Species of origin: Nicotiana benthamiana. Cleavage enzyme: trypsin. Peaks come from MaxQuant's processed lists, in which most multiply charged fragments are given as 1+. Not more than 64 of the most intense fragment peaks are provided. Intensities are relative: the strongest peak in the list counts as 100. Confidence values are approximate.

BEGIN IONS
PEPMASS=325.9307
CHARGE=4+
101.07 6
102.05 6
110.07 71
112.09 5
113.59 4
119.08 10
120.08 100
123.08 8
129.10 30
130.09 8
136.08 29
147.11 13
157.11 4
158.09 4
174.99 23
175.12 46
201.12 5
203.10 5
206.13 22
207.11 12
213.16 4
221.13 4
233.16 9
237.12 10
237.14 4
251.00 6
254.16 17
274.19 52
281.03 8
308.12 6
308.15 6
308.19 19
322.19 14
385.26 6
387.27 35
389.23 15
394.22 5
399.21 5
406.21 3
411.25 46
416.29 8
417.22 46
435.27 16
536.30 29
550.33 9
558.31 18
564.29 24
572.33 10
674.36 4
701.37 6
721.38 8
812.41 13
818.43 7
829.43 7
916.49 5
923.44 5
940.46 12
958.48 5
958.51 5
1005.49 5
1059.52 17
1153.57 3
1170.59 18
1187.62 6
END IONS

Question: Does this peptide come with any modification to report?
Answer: Negative.

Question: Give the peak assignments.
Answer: y1 at 175.12; y2 at 322.19; y3 at 435.27; y4 at 572.33; y5 at 701.37; y6 at 829.43; y7 at 958.48; y8 at 1059.52; y9 at 1187.62; y1-H2O at 157.11; y1-NH3 at 158.09; y6-NH3 at 812.41; y6-H2O(2+) at 406.21; y7-H2O at 940.46; y9-NH3 at 1170.59; immonium Q at 101.07; immonium E at 102.05; immonium H at 110.07; immonium R-NH3 at 112.09; immonium F at 120.08

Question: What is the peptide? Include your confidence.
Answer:
1. LKTEQEHLFR | 0.99

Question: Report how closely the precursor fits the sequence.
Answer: The error is +0.1 ppm relative to the theoretical m/z of 325.9307.

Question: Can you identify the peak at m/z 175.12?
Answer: The annotation at m/z 175.12 is y1, which stands for the last residue (R), charge 1+.

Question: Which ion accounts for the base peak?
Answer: m/z 120.08 is immonium F: the immonium ion of phenylalanine.